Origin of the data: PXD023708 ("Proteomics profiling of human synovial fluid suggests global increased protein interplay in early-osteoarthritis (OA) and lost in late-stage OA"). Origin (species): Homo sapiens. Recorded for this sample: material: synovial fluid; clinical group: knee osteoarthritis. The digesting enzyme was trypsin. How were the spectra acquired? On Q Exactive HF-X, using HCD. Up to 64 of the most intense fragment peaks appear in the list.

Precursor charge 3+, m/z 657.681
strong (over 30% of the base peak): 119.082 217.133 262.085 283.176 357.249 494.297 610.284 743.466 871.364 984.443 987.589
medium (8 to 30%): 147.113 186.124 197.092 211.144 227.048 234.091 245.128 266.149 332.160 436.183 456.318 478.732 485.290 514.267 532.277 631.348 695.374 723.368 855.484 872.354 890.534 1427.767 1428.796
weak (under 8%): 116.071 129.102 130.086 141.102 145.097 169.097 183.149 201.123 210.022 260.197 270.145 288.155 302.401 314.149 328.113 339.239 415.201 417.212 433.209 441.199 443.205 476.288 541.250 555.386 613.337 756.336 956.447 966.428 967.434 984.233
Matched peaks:
357.249: y3
283.176: PK(+57.02) internal
743.466: y7
494.297: y9++
984.443: b8
217.133: PF-CO internal
262.085: b2
871.364: b7
987.589: y9
610.284: PK(+57.02)PDD internal
890.534: y8
723.368: PK(+57.02)PDDL internal
147.113: y1
456.318: y4
245.128: PF internal
234.091: a2
631.348: PFSTVV internal
211.144: LP internal
1427.767: y13
532.277: PFSTV internal
855.484: y15++
436.183: b7++
332.160: PFS internal
485.290: y9-H2O++
183.149: LP-CO internal
129.102: y1-H2O
260.197: y2
314.149: PFS-H2O internal
288.155: STV internal
555.386: y5
328.113: PDD internal
130.086: y1-NH3
443.205: C(+57.02)PK(+57.02) internal
441.199: PDDL internal
966.428: b8-H2O
270.145: STV-H2O internal
201.123: TV internal
956.447: a8
433.209: PFST internal
541.250: b9++
339.239: y3-H2O
756.336: b6
Sequence: TC(+57.02)PK(+57.02)PDDLPFSTVVPLK (confidence 70%)
Observed mass: 1970.021 Da